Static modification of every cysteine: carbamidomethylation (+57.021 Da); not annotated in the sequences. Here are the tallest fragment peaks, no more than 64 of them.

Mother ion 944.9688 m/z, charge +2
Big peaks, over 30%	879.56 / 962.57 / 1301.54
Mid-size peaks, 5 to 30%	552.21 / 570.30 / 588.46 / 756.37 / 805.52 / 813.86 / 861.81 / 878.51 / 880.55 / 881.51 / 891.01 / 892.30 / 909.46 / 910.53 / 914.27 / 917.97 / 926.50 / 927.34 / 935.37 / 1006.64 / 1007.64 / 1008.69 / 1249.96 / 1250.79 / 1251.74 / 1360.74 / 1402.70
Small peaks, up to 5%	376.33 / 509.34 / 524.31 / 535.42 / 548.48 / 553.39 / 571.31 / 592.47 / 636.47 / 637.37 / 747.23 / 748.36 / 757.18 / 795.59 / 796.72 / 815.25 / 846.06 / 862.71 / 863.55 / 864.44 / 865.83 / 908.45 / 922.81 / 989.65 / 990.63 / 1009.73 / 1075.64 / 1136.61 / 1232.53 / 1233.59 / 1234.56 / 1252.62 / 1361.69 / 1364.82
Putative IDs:
1. IGTNTTPEIPSWATSEGK	probable
PTMs: none | Molecular formula: C82H129N21O30 | Mass error: +0.9 ppm | Cleavages seen: 4 of 17 | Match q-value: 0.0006 | Source protein: Serine/threonine-protein kinase STE11 (STE11, P23561) | Residues: 669-686 | Species: Saccharomyces cerevisiae | Observed mass: 1887.923 Da
Fragment ions: 570.30 is b6-H2O, 588.46 is b6, 879.56 is y17-H2O^2, 909.46 is b9-H2O, 910.53 is b9-NH3, 962.57 is y9, 1006.64 is b10-H2O, 1007.64 is b10-NH3, 1008.69 is b10-NH3 M+1, 1075.64 is y10, 1301.54 is y12, 1402.70 is y13

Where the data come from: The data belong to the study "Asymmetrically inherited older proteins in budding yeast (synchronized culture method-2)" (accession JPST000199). Sampled organism(s): Saccharomyces cerevisiae. Protein digestion was performed with trypsin. Data were collected on LTQ Orbitrap. Fragment m/z values are accurate only to about 0.5.